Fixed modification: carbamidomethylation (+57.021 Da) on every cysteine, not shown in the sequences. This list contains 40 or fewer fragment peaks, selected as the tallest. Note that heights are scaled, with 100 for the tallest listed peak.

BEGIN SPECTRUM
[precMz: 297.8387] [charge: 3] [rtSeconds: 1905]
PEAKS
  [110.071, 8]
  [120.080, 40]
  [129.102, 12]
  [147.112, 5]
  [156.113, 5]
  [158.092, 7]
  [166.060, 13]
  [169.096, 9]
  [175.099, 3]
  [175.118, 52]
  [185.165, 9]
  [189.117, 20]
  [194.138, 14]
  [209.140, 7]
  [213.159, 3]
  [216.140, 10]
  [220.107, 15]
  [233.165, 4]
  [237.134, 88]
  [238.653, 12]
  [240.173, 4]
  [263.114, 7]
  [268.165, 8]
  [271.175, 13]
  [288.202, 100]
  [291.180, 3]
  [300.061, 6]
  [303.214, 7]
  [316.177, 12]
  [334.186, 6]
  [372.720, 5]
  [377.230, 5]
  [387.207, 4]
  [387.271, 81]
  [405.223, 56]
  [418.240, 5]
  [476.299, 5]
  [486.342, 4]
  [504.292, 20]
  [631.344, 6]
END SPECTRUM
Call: FLGGVDKR 99%
PTMs: none; Elemental formula: C40H66N12O11; Precursor error: -3.5 ppm; Explained intensity: 20%; Backbone bonds with an ion: 5 of 7
Annotated peaks: imm(F) = 120.080 | y(1)-NH3 = 158.092 | y(1) = 175.118 | a(2) = 233.165 | y(2) = 303.214 | y(6)²⁺ = 316.177 | y(7)²⁺ = 372.720 | y(3) = 418.240 | y(6) = 631.344

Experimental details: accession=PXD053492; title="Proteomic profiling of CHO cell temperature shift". Derived from Cricetulus griseus. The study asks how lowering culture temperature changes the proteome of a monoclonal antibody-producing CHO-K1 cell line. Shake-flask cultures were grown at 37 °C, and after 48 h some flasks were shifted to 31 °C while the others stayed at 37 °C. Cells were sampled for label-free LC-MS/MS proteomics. Recorded for this sample: strain: CHO-K1 (monoclonal antibody producing); material: cells; medium: SFM-II; treatment: temperature shift to 31 °C. The digesting enzyme was trypsin. Run on Orbitrap Eclipse, fragmented with HCD.